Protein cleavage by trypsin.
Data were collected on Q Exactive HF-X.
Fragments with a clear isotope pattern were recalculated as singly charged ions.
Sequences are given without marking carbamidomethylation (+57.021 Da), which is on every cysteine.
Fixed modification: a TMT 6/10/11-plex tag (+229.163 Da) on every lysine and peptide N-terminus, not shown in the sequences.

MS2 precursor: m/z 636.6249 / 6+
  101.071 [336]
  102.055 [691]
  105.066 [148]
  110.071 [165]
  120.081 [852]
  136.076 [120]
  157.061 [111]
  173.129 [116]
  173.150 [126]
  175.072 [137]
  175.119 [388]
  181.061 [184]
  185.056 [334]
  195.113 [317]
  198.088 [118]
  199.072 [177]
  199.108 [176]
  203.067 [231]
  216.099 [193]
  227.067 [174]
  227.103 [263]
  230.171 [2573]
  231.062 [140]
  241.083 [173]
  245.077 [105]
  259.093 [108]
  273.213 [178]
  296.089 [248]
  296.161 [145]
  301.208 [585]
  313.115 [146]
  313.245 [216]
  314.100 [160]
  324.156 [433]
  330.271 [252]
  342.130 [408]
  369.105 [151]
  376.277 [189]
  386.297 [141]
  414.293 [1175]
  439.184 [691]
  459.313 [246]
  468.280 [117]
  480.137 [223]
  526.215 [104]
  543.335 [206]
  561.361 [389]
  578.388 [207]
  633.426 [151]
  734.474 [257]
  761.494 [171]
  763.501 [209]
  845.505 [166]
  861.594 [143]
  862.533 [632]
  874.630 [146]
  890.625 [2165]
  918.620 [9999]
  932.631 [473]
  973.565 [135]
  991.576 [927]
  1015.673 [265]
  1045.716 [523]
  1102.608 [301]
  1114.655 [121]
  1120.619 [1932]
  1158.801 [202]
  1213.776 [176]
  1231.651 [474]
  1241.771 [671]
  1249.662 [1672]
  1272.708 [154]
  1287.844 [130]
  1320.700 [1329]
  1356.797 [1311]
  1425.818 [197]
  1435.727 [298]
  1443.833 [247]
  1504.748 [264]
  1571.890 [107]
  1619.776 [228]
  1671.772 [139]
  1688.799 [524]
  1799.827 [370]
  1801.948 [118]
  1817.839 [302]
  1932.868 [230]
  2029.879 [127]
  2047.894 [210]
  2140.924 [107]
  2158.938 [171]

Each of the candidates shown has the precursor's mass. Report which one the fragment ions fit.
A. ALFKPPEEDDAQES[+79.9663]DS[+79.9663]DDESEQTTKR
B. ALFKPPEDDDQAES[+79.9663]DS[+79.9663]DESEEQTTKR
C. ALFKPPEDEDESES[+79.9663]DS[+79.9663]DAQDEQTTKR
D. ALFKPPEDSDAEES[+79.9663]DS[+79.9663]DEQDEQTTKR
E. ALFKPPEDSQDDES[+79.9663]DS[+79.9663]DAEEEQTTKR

ALFKPPEDSQDDES[+79.9663]DS[+79.9663]DAEEEQTTKR, choice E.

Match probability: 99%
Fragment ions:
  175.119 y1
  633.426 y3
  734.474 y4
  862.533 y5
  991.576 y6
  1120.619 y7
  1249.662 y8
  1320.700 y9
  1435.727 y10
  301.208 b1
  414.293 b2
  561.361 b3
  918.620 b4
  1015.673 b5
  1241.771 b7
  1356.797 b8
  1443.833 b9
  1571.890 b10
  1801.948 b12
  845.505 y5-NH3
  973.565 y6-H2O
  1102.608 y7-H2O
  1231.651 y8-H2O
  1504.748 y11-H3PO4
  1619.776 y12-H3PO4
  1425.818 b9-H2O
  273.213 a1
  386.297 a2
  890.625 a4
  1213.776 a7
  175.072 int(DS-CO)
  185.056 int(DS-H2O)
  195.113 int(PP)
  198.088 int(SQ-H2O)
  199.108 int(PE-CO)
  203.067 int(DS)
  216.099 int(SQ)
  227.067 int(ED-H2O)
  227.103 int(PE)
  231.062 int(DD)
  241.083 int(EE-H2O)
  245.077 int(ED)
  259.093 int(EE)
  324.156 int(PPE)
  342.130 int(PED)
  439.184 int(PPED)
  459.313 int(TK)
  526.215 int(PPEDS)
  101.071 imm Q
  102.055 imm E
  120.081 imm F
  230.171 tag ion